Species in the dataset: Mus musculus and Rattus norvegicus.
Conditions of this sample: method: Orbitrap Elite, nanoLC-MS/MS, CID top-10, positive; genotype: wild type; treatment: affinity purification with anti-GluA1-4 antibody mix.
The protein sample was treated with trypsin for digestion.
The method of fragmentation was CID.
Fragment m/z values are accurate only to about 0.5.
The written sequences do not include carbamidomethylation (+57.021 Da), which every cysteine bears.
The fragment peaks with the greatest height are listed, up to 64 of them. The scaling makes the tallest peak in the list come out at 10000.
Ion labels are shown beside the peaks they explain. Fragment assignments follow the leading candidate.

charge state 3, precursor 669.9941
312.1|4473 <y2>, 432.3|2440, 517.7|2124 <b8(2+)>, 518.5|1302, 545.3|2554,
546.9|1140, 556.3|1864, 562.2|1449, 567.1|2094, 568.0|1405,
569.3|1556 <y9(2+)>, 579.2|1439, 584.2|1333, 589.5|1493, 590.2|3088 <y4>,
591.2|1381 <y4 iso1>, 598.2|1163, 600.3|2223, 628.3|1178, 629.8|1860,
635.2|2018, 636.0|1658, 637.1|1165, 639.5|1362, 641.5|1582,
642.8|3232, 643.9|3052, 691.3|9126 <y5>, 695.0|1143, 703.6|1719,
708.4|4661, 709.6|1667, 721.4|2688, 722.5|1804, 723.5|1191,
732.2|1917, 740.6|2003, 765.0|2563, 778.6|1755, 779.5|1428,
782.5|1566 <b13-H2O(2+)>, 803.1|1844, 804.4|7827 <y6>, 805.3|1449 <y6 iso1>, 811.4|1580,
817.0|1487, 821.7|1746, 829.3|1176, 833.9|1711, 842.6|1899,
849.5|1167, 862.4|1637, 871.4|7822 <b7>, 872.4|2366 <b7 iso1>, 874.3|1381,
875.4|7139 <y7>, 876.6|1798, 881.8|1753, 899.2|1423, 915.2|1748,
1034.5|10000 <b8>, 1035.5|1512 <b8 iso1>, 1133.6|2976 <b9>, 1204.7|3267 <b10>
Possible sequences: {"[Formyl]-VEVRPMMYVALTYDHR": "strong"}
Calculated monoisotopic mass: 2006.9706 Da
Error: -5.1 ppm
Intensity explained: 44%
Bonds covered: 7 of 15
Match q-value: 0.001
Observed mass: 2006.960 Da